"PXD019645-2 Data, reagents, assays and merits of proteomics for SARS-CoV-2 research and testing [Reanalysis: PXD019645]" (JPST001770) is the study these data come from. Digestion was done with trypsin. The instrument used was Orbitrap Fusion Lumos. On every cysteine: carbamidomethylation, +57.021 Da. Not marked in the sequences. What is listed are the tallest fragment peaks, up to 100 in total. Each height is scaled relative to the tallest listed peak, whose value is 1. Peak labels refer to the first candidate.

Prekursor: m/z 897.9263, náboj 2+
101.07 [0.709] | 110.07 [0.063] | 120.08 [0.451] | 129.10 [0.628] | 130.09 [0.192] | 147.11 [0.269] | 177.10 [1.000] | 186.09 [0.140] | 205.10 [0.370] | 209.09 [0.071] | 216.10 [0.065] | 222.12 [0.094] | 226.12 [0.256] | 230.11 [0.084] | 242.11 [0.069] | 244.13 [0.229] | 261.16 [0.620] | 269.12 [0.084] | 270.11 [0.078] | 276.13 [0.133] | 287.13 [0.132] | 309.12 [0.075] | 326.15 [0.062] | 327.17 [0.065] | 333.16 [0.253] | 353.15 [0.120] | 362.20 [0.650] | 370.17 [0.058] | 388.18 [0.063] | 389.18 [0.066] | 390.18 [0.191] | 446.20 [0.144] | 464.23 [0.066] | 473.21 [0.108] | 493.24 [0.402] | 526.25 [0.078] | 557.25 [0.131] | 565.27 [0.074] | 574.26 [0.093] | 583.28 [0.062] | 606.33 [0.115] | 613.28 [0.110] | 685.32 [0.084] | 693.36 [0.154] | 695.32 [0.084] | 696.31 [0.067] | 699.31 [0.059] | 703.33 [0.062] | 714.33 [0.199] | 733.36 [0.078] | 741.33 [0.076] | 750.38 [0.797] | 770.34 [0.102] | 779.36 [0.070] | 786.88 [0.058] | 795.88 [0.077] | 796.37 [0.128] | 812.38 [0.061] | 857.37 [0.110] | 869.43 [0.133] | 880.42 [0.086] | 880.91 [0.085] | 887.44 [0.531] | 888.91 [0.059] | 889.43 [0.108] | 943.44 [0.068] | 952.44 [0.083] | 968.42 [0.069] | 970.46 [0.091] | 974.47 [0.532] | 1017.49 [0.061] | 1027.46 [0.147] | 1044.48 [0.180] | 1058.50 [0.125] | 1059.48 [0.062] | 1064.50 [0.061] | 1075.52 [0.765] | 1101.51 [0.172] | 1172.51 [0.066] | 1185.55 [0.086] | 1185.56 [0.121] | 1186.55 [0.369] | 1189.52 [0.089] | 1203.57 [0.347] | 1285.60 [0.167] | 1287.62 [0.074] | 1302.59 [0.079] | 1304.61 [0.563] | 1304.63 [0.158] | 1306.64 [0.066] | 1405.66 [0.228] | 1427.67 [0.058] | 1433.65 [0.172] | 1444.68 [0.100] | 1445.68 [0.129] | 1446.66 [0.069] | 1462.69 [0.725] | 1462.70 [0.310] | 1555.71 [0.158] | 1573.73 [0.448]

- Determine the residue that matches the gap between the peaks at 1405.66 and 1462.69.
  The residue matching the gap of 57.03 is glycine (G), residue mass 57.02.

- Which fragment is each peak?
  177.10  a2
750.38  y7
1075.52  y10
1462.69  y14
101.07  imm(Q)
362.20  y3
129.10  y1-H2O
261.16  y2
974.47  y9
887.44  y8
120.08  imm(F)
1573.73  y15-NH3
493.24  y4
205.10  b2
1186.55  y11-NH3
1203.57  y11
147.11  y1
333.16  b3
244.13  y2-NH3
1405.66  y13
130.09  y1-NH3
390.18  b4
1433.65  b14
1304.63  y12
693.36  y6
1027.46  b10-H2O
186.09  int. QG
276.13  int. FQ
287.13  int. QGT
1445.68  y14-NH3
1058.50  y10-NH3
1185.56  y11-H2O
606.33  y5
473.21  b5-H2O
1444.68  y14-H2O
574.26  b6-H2O
1189.52  b12
230.11  int. TQ
269.12  int. QGT-H2O
1302.59  b13
733.36  y7-NH3
795.88  y15^2
389.18  int. GSLM
216.10  int. TN
110.07  imm(H)
388.18  int. QGTT
703.33  y13^2
326.15  int. TSH
888.91  prec-H2O^2
786.88  y15-H2O^2

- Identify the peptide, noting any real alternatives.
  GFQGTTQTSHGSLMTNK [confident]

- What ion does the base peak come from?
  The ion a2 accounts for m/z 177.10: the first 2 residues (GF), charge 1+, minus CO.